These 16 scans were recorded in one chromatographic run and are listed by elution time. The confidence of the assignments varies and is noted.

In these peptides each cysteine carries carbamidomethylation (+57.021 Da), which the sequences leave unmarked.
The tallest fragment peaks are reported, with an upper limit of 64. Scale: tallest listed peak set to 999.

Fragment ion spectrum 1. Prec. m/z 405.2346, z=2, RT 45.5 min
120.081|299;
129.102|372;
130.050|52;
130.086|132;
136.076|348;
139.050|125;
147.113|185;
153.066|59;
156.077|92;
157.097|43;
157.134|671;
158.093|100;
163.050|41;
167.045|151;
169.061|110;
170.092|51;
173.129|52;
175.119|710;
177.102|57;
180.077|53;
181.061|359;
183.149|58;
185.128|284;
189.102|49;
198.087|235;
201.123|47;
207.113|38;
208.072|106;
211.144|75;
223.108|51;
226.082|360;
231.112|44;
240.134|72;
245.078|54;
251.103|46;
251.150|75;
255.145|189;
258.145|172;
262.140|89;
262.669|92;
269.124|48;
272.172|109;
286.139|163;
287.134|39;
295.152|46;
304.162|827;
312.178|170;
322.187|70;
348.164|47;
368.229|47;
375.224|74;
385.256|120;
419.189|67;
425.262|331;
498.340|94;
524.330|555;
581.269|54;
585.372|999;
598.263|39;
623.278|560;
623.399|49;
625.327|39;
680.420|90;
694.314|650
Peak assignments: 130.050 = b1, 158.093 = y1-NH3, 169.061 = b2-H2O, 175.119 = y1, 258.145 = a3, 262.669 = y4++, 286.139 = b3, 295.152 = y2-NH3, 312.178 = y2, 425.262 = y3, 524.330 = y4, 623.399 = y5, 680.420 = y6
Likeliest peptide: [Acetyl]-SGVVLHR - strong, 85%
Chemical formula: C35H60N12O10; Calculated monoisotopic mass: 808.4555 Da; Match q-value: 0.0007; Protein match: Tyrosine-protein kinase Fes/Fps (FES, P07332); Measured neutral mass: 808.455 Da

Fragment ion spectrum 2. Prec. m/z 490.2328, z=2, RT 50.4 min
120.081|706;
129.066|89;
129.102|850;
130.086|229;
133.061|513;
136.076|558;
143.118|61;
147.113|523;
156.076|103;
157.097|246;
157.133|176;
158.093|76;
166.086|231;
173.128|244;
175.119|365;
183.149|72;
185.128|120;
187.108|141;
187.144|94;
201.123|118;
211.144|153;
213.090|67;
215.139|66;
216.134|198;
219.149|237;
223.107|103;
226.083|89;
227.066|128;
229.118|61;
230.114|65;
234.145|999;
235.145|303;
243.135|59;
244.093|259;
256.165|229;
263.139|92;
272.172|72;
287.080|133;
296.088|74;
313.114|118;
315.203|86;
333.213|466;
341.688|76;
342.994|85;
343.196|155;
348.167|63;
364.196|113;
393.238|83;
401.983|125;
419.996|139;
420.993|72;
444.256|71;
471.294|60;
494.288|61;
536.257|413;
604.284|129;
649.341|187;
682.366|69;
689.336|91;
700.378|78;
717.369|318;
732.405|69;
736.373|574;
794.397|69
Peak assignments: 158.093 = y1-NH3, 175.119 = y1, 226.083 = b2-H2O, 227.066 = b2-NH3, 244.093 = b2, 313.114 = b3-H2O, 348.167 = y2-NH3, 536.257 = y4, 649.341 = y5, 736.373 = y6
Likeliest peptide: DQSLGNW[Trp->Kynurenin]R - strong, 90%
Chemical formula: C40H62N14O15; Calculated monoisotopic mass: 978.4519 Da; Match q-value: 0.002; Protein match: Lamin-B2 (LMNB2, Q03252); Measured neutral mass: 978.451 Da

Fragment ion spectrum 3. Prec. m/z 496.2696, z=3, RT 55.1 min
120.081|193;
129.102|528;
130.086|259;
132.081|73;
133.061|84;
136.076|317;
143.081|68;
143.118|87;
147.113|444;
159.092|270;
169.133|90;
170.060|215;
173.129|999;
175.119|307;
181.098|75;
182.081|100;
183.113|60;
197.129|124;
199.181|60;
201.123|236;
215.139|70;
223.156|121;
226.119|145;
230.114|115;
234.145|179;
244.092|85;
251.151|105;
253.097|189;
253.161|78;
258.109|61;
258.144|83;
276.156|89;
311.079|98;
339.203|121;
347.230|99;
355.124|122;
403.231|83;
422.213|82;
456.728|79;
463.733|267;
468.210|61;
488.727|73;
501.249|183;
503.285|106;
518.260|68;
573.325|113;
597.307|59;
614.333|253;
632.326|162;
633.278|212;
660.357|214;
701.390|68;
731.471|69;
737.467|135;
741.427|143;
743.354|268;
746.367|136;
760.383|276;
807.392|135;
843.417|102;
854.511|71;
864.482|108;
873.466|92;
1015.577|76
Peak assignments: 129.102 = y1-H2O, 130.086 = y1-NH3, 147.113 = y1, 258.144 = y2-H2O, 276.156 = y2, 339.203 = internal-PQL, 501.249 = b4, 503.285 = y4, 597.307 = b5-NH3, 614.333 = b5, 632.326 = y5, 743.354 = y6-NH3, 760.383 = y6, 873.466 = y7
Likeliest peptide: M[Oxidation]KPQLLQENLEK - moderate, 75%
Measured neutral mass: 1485.787 Da

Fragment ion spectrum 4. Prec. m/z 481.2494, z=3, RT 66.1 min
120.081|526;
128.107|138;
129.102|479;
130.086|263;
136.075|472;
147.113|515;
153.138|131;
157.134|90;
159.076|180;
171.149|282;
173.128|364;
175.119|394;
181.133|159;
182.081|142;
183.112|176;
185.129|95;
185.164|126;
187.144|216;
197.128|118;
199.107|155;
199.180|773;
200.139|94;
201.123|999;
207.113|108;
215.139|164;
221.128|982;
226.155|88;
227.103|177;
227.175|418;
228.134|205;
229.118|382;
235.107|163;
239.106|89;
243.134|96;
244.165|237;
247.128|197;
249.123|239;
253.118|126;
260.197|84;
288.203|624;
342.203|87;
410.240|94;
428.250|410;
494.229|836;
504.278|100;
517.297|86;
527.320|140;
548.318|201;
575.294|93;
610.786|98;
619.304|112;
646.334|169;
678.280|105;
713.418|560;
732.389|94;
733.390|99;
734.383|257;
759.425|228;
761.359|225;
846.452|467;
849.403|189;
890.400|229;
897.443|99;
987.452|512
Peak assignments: 129.102 = y1-H2O, 130.086 = y1-NH3, 136.075 = imm(Y), 147.113 = y1, 199.180 = a2, 227.175 = b2, 342.203 = b3, 494.229 = y8++, 575.294 = y4, 678.280 = internal-PEGEHQ, 761.359 = y6, 890.400 = y7, 987.452 = y8
Likeliest peptide: ILDLPEGEHQYK - very strong, 99%
Chemical formula: C65H100N16O21; Calculated monoisotopic mass: 1440.7249 Da; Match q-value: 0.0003; Measured neutral mass: 1440.726 Da; Specificity: one end was not made by the enzyme

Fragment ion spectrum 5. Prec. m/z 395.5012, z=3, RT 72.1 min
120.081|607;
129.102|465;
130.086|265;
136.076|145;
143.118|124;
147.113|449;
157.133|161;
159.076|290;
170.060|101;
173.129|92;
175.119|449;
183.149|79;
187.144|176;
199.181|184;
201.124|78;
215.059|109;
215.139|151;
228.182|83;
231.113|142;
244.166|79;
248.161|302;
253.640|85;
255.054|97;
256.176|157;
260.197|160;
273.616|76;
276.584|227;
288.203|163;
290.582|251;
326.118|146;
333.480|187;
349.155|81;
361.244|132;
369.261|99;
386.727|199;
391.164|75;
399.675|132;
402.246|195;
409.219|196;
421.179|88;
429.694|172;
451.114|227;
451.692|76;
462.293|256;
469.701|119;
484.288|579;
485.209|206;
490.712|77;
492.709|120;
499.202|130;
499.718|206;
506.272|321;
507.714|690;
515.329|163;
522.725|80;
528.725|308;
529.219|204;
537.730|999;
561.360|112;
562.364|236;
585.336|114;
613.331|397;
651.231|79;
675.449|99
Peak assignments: 120.081 = imm(F), 159.076 = a2, 175.119 = y1, 253.640 = y4++, 333.480 = y8+++, 409.219 = y3, 490.712 = y8-H2O++, 499.718 = y8++, 506.272 = y4
Likeliest peptide: DAPEEVPSFR + a calcium ion in place of two protons (+37.947 Da) (site open) - weak, 40%
Measured neutral mass: 1183.482 Da

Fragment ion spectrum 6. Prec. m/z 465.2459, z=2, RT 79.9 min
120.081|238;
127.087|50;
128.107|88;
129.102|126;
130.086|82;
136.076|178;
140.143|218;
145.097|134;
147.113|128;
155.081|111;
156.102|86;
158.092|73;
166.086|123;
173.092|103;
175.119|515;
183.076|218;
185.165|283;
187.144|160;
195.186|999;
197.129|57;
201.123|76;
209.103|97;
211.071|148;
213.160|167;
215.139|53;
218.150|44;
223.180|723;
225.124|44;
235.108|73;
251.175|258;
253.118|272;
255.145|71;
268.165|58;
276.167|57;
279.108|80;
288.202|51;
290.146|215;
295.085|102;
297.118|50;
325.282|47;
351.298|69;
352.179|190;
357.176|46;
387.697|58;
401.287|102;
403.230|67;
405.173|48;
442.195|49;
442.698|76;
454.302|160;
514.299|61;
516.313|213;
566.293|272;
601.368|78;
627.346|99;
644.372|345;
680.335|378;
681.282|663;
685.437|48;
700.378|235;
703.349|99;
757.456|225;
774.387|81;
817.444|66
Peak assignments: 128.107 = a1, 136.076 = imm(Y), 156.102 = b1, 158.092 = y1-NH3, 175.119 = y1, 290.146 = y2, 352.179 = y5++, 387.697 = y6++, 403.230 = y3, 566.293 = y4, 703.349 = y5, 774.387 = y6
Likeliest peptide: [Acetyl]-LAHYIDR - strong, 85%
Chemical formula: C42H64N12O12; Calculated monoisotopic mass: 928.4767 Da; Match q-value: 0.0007; Measured neutral mass: 928.477 Da

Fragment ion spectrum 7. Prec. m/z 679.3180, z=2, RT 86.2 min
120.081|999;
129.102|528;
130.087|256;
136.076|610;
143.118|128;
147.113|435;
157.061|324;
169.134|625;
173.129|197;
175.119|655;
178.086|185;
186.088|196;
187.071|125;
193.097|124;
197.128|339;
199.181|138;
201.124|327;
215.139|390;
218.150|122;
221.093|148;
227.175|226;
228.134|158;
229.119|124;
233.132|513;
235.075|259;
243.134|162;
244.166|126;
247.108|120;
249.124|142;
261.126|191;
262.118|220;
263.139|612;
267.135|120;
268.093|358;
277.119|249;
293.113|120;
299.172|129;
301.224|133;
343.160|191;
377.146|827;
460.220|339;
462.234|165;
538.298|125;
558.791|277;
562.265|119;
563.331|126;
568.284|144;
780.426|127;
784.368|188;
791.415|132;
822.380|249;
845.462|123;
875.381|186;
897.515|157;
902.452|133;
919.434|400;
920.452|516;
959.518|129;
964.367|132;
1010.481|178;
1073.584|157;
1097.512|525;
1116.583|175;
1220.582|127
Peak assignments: 136.076 = imm(Y), 175.119 = y1, 197.128 = b2-CH4SO, 233.132 = a2, 261.126 = b2, 538.298 = y4, 780.426 = y6, 1010.481 = y8, 1097.512 = y9
Likeliest peptide: M[Oxidation]LSDDEIYSLR - moderate, 70%
Measured neutral mass: 1356.621 Da

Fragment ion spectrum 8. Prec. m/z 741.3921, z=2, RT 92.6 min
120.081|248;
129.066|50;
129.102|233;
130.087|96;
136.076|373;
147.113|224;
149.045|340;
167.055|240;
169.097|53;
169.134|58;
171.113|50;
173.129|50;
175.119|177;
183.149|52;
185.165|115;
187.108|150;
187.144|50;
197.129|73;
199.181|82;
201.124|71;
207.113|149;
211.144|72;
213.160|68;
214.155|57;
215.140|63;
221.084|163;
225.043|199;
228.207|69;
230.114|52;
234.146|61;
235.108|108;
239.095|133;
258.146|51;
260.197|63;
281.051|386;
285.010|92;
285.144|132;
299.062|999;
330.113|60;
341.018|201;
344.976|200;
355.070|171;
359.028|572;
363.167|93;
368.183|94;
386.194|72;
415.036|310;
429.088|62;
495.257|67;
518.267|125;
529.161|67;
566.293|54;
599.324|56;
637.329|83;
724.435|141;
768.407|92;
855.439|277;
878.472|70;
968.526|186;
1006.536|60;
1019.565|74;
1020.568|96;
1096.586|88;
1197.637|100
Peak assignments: 175.119 = y1, 285.144 = b2, 368.183 = b3-H2O, 386.194 = b3, 518.267 = y5, 566.293 = b10-H2O++, 599.324 = y11++, 768.407 = y7, 855.439 = y8, 968.526 = y9, 1096.586 = y10, 1197.637 = y11
Likeliest peptide: [Acetyl]-EITQLSHLGQGTR - moderate, 65%
Measured neutral mass: 1480.770 Da

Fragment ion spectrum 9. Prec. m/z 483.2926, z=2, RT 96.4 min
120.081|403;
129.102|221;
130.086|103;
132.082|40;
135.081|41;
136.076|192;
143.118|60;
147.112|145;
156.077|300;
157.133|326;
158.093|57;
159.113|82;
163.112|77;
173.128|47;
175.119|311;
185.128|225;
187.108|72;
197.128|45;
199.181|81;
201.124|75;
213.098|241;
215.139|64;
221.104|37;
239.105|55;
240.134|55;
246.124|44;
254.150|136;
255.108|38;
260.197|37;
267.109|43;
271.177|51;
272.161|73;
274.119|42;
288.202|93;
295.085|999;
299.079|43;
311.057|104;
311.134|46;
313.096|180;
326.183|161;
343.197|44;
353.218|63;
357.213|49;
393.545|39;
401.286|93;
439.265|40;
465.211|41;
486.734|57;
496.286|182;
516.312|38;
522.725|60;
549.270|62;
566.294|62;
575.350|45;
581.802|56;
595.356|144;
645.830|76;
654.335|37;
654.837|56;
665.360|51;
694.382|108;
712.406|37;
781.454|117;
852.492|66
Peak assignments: 156.077 = y1, 157.133 = a2, 185.128 = b2, 213.098 = y2, 254.150 = b3-H2O, 272.161 = b3, 326.183 = y3, 343.197 = internal-SVVG, 353.218 = b4-H2O, 357.213 = internal-ASVV, 439.265 = y4, 496.286 = y5, 595.356 = y6, 781.454 = y8, 852.492 = y9
Likeliest peptide: IASVVGILGH - very strong, 99%
Chemical formula: C44H76N12O12; Calculated monoisotopic mass: 964.5706 Da; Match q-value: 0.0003; Protein match: Integrator complex subunit 5 (INTS5, Q6P9B9); Measured neutral mass: 964.571 Da; Specificity: one end was not made by the enzyme

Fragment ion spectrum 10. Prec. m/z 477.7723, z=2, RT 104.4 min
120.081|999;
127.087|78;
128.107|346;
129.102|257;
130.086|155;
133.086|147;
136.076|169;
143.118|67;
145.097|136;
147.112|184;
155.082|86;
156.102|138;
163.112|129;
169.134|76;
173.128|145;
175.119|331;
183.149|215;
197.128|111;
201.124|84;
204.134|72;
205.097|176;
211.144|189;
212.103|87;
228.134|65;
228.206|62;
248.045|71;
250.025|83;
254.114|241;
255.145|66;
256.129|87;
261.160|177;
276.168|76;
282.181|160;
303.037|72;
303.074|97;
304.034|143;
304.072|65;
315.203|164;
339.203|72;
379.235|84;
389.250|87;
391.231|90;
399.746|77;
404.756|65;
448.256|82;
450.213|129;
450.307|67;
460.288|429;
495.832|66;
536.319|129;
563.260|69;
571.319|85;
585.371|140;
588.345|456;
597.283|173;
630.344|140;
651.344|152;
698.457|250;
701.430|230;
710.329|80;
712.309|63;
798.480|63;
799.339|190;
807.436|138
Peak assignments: 175.119 = y1, 254.114 = b3, 276.168 = y2, 339.203 = internal-PLQ, 389.250 = y3, 391.231 = y7-NH3++, 399.746 = y7++, 460.288 = y4, 571.319 = y5-NH3, 588.345 = y5, 701.430 = y6, 798.480 = y7
Likeliest peptide: [Acetyl]-GGPLQALTR - strong, 85%
Chemical formula: C41H71N13O13; Calculated monoisotopic mass: 953.5294 Da; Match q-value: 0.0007; Protein match: Lamina-associated polypeptide 2, isoforms beta/gamma (TMPO, P42167); Measured neutral mass: 953.530 Da

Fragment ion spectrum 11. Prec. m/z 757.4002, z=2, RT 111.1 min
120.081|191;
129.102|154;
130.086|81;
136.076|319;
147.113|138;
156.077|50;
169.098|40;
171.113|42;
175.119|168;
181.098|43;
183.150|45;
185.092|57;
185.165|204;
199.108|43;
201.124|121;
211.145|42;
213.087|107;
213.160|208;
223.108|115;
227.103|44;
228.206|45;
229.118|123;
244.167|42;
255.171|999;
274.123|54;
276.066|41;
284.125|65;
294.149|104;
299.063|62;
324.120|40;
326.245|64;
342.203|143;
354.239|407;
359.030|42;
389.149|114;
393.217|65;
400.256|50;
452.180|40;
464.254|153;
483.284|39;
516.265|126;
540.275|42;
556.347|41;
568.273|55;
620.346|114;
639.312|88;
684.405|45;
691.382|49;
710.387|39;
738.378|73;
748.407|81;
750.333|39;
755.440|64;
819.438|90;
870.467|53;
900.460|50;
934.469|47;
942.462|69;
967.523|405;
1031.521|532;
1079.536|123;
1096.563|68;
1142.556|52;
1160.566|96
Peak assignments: 129.102 = y1-H2O, 130.086 = y1-NH3, 147.113 = y1, 171.113 = internal-VA, 185.092 = internal-PD-CO, 185.165 = internal-LV-CO, 199.108 = internal-EP-CO, 201.124 = internal-VE-CO, 213.087 = internal-PD, 213.160 = internal-LV, 227.103 = internal-EP, 229.118 = internal-VE, 255.171 = b2, 284.125 = internal-PDA, 294.149 = y2, 326.245 = a3, 342.203 = internal-LVE, 354.239 = b3, 393.217 = y3, 400.256 = y4-CH4SO, 464.254 = y4, 483.284 = b4, 516.265 = y11++, 556.347 = y6-CH4SO, 620.346 = y6, 684.405 = y8-CH4SO, 691.382 = y7, 748.407 = y8, 755.440 = y9-CH4SO, 819.438 = y9, 870.467 = y10-CH4SO, 934.469 = y10, 967.523 = y11-CH4SO, 1031.521 = y11, 1096.563 = y12-CH4SO, 1142.556 = y12-H2O, 1160.566 = y12
Likeliest peptide: [Acetyl]-VLVEPDAGAGVAVM[Oxidation]K - strong, 85%
Chemical formula: C66H112N16O22S; Calculated monoisotopic mass: 1512.7858 Da; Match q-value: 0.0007; Protein match: Enoyl-CoA delta isomerase 1, mitochondrial (ECI1, P42126); Measured neutral mass: 1512.786 Da

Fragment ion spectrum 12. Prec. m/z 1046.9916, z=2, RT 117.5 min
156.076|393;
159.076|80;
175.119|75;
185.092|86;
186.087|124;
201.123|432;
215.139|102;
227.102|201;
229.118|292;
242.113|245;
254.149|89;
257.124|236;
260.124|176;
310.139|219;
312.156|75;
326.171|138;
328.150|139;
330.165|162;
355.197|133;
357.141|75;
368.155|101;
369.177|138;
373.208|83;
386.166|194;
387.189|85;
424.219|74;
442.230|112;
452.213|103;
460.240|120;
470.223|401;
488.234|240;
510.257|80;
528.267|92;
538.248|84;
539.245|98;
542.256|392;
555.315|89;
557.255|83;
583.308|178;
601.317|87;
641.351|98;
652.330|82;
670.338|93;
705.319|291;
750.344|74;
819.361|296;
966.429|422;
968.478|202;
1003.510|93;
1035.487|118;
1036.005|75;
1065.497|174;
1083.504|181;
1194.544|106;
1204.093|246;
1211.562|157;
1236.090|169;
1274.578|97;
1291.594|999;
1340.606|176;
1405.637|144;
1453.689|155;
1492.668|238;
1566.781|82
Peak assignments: 156.076 = y1, 159.076 = internal-TG, 201.123 = a2, 215.139 = internal-IT, 227.102 = internal-PE, 229.118 = b2, 242.113 = internal-TGT-H2O, 257.124 = y2, 260.124 = internal-TGT, 312.156 = b3-H2O, 326.171 = internal-PEV, 330.165 = b3, 368.155 = y3-H2O, 369.177 = b4-H2O, 373.208 = internal-ITGT, 386.166 = y3, 387.189 = b4, 460.240 = a5, 470.223 = b5-H2O, 488.234 = b5, 542.256 = y5, 583.308 = b6-H2O, 601.317 = b6, 670.338 = b7-H2O, 705.319 = y6, 750.344 = internal-PEVFNY, 819.361 = y7, 966.429 = y8, 1065.497 = y9, 1194.544 = y10, 1274.578 = y11-NH3, 1291.594 = y11, 1405.637 = y12, 1492.668 = y13
Likeliest peptide: DITGTLSNPEVFNYGVETH - very strong, 99%
Chemical formula: C92H137N23O33; Calculated monoisotopic mass: 2091.9749 Da; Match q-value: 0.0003; Protein match: Ribosyldihydronicotinamide dehydrogenase [quinone] (NQO2, P16083); Measured neutral mass: 2091.969 Da; Specificity: one end was not made by the enzyme

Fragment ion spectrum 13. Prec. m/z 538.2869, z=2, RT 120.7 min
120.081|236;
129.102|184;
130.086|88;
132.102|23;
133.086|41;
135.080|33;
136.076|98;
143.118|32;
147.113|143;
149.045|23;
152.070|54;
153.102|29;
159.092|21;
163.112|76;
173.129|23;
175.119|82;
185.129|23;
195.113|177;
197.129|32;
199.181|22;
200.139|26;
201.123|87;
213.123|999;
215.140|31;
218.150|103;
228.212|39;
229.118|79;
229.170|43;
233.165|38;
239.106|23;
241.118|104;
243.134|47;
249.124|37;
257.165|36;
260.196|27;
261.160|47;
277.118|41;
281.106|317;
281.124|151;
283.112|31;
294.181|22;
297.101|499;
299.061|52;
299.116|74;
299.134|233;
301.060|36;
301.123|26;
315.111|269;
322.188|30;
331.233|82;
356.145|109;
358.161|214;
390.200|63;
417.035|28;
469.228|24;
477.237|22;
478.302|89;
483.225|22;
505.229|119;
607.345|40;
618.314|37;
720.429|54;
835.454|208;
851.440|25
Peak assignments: 120.081 = imm(F), 129.102 = y1-H2O, 130.086 = y1-NH3, 147.113 = y1, 200.139 = y2-H2O, 201.123 = y2-NH3, 213.123 = a2, 218.150 = y2, 241.118 = b2, 331.233 = y3, 356.145 = b3, 358.161 = internal-DLE, 390.200 = internal-LEF, 469.228 = b4, 478.302 = y4, 505.229 = internal-DLEF, 607.345 = y5, 720.429 = y6, 835.454 = y7
Likeliest peptide: [Delta:H(2)C(2)]-DVDLEFLAK - strong, 85%
Calculated monoisotopic mass: 1074.5597 Da; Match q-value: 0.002; Protein match: Transitional endoplasmic reticulum ATPase (VCP, P55072); Measured neutral mass: 1074.559 Da

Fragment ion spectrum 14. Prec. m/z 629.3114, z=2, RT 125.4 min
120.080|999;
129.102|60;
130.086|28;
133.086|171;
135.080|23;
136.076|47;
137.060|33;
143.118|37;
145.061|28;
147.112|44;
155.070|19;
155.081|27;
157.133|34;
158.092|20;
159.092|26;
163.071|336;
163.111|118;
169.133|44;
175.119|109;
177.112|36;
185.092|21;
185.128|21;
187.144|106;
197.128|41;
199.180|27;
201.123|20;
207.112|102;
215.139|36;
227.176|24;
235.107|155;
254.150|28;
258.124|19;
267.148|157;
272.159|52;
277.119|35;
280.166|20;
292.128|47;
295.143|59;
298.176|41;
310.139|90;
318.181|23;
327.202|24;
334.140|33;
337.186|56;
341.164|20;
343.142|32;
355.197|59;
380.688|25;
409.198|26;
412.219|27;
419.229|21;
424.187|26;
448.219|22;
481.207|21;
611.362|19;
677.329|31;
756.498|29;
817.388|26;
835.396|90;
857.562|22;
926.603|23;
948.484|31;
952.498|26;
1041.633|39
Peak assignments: 120.080 = imm(F), 145.061 = y2-H2O, 155.081 = internal-GP, 163.071 = y2, 169.133 = internal-PV-CO, 197.128 = internal-PV, 201.123 = internal-VT, 207.112 = internal-FS-CO, 235.107 = internal-FS, 254.150 = internal-GPV, 267.148 = a2, 272.159 = internal-TGI, 277.119 = internal-FE, 280.166 = internal-PVT-H2O, 292.128 = y3-H2O, 295.143 = b2, 298.176 = internal-PVT, 310.139 = y3, 318.181 = internal-GIF, 334.140 = internal-FEG, 355.197 = internal-GPVT, 419.229 = internal-TGIF, 424.187 = b3, 481.207 = b4, 677.329 = b6, 817.388 = b8-H2O, 835.396 = b8, 948.484 = b9
Likeliest peptide: FFEGPVTGIFSG - very strong, 99%
Chemical formula: C61H84N12O17; Calculated monoisotopic mass: 1256.6077 Da; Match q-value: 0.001; Protein match: Exportin-2 (CSE1L, P55060); Measured neutral mass: 1256.608 Da; Specificity: one end was not made by the enzyme

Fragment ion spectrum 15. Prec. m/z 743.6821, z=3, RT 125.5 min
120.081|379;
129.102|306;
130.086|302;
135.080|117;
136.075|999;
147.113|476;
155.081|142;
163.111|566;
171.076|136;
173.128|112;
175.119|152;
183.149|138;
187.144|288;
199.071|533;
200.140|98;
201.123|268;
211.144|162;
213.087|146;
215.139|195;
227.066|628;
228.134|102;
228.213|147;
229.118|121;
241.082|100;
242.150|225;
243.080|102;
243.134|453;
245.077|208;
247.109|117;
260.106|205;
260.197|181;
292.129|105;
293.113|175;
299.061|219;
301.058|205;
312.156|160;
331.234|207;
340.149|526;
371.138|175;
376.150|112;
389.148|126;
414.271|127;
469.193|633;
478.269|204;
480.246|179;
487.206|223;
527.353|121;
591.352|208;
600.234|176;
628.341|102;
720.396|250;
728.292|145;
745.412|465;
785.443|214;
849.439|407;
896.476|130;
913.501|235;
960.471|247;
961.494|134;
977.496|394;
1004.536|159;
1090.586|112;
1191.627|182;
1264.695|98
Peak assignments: 129.102 = y1-H2O, 130.086 = y1-NH3, 136.075 = imm(Y), 147.113 = y1, 187.144 = internal-TL-CO, 201.123 = internal-DL-CO, 215.139 = internal-TL, 227.066 = b2-H2O, 229.118 = internal-DL, 242.150 = internal-LQ, 243.134 = internal-LE, 245.077 = b2, 260.106 = internal-MQ, 260.197 = y2, 292.129 = internal-QY, 293.113 = internal-YE, 331.234 = y3, 340.149 = b3-H2O, 371.138 = internal-EMQ-H2O, 389.148 = internal-EMQ, 414.271 = y4-CH4SO, 469.193 = b4-H2O, 478.269 = y4, 480.246 = y8-H2O++, 487.206 = b4, 527.353 = y5-CH4SO, 591.352 = y5, 600.234 = b5-H2O, 720.396 = y6, 728.292 = b6-H2O, 785.443 = y7-CH4SO, 849.439 = y7, 913.501 = y8-CH4SO, 960.471 = y8-NH3, 977.496 = y8, 1090.586 = y9, 1191.627 = y10
Likeliest peptide: [Acetyl]-SDLEMQYETLQEELM[Oxidation]ALK - moderate, 80%
Measured neutral mass: 2228.024 Da

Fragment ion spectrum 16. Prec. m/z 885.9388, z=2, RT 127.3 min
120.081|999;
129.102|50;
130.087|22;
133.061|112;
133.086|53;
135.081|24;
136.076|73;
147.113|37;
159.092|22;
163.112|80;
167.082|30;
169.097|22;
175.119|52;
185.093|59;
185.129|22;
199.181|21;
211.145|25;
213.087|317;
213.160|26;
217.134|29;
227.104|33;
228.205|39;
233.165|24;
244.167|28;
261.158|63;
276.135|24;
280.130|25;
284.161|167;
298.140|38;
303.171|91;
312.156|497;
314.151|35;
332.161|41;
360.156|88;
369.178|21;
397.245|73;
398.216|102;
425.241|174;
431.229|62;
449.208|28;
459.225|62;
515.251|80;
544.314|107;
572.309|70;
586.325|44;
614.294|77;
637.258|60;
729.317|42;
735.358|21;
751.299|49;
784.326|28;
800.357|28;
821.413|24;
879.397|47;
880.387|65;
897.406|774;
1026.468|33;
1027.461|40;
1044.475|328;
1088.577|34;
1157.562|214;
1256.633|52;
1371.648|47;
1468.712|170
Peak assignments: 120.081 = imm(F), 129.102 = y1-H2O, 130.087 = y1-NH3, 147.113 = y1, 169.097 = internal-PA, 185.093 = internal-PD-CO, 213.087 = internal-PD, 213.160 = internal-VL, 261.158 = y2, 303.171 = b2, 312.156 = internal-PDV, 360.156 = internal-FPD, 398.216 = y3, 425.241 = internal-PDVL, 449.208 = y8++, 459.225 = internal-FPDV, 515.251 = b4, 572.309 = internal-PDVLF, 614.294 = y5, 637.258 = internal-PADSEH, 729.317 = y6, 800.357 = y7, 879.397 = y8-H2O, 880.387 = y8-NH3, 897.406 = y8, 1026.468 = y9-H2O, 1044.475 = y9, 1157.562 = y10, 1256.633 = y11, 1371.648 = y12, 1468.712 = y13
Likeliest peptide: [Acetyl]-LFPDVLFPADSEHNK - strong, 85%
Chemical formula: C82H119N19O25; Calculated monoisotopic mass: 1769.8625 Da; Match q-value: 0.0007; Protein match: Mitogen-activated protein kinase 8 (MAPK8, P45983); Measured neutral mass: 1769.863 Da

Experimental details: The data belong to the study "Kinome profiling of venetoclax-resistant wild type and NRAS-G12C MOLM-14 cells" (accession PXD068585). Sample from Homo sapiens. The study asks how acute myeloid leukemia cells become resistant to venetoclax and gilteritinib, with RAS pathway stimulation as the suspected cause. Kinome profiling by multiplexed kinase inhibitor bead enrichment compared MOLM-14 cells with wild type or G12C-mutant NRAS, either treatment-naive or venetoclax resistant. Conditions of this sample: strain: MOLM-14; material: cells; genotype: NRAS G12C; extract: multiplexed kinase inhibitor bead enrichment. Digest: trypsin. Recorded with HCD fragmentation (instrument: Q Exactive HF).